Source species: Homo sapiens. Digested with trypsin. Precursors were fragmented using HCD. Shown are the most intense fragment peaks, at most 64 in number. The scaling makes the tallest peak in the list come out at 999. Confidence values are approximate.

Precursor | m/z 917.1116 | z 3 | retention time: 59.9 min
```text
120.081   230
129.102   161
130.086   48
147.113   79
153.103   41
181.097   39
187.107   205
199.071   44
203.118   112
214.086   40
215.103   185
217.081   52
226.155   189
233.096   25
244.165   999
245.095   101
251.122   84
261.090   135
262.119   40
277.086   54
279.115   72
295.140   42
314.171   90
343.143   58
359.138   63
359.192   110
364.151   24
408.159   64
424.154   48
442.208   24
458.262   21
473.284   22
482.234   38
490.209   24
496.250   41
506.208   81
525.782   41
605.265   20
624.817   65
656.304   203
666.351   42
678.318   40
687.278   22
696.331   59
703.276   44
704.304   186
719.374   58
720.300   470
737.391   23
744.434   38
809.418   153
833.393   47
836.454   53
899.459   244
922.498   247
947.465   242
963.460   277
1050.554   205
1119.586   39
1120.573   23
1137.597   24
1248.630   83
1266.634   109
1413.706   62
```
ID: DVVASSHLLQSEFMEIPM[+15.9949]NFVDPK [more likely than not, 80%]; DVVASSHLLQSEFM[+15.9949]EIPMNFVDPK [less likely, 15%]
The doubt is over which residue is modified.
Precursor neutral mass: 2748.313 Da
Fragment assignments for the leading candidate:
* 120.081 = imm(F)
* 129.102 = y1-H2O
* 130.086 = y1-NH3
* 147.113 = y1
* 187.107 = a2
* 199.071 = int(SE-H2O)
* 215.103 = b2
* 217.081 = int(SE)
* 226.155 = y2-H2O
* 233.096 = int(ME-CO)
* 244.165 = y2
* 245.095 = int(PM[+15.9949])
* 251.122 = int(FM-CO)
* 261.090 = int(ME)
* 262.119 = int(NF)
* 279.115 = int(FM)
* 314.171 = b3
* 359.138 = int(PM[+15.9949]N)
* 359.192 = y3
* 364.151 = int(SEF)
* 408.159 = int(EFM)
* 458.262 = y4
* 482.234 = y8^2
* 506.208 = int(PM[+15.9949]NF)
* 525.782 = b10^2
* 624.817 = b12-H2O^2
* 678.318 = b7-H2O
* 696.331 = b7
* 719.374 = y6
* 720.300 = int(PM[+15.9949]NFVD)
* 809.418 = b8
* 899.459 = y8-CH4SO
* 922.498 = b9
* 963.460 = y8
* 1050.554 = b10
* 1119.586 = b11-H2O
* 1137.597 = b11
* 1248.630 = b12-H2O
* 1266.634 = b12
* 1413.706 = b13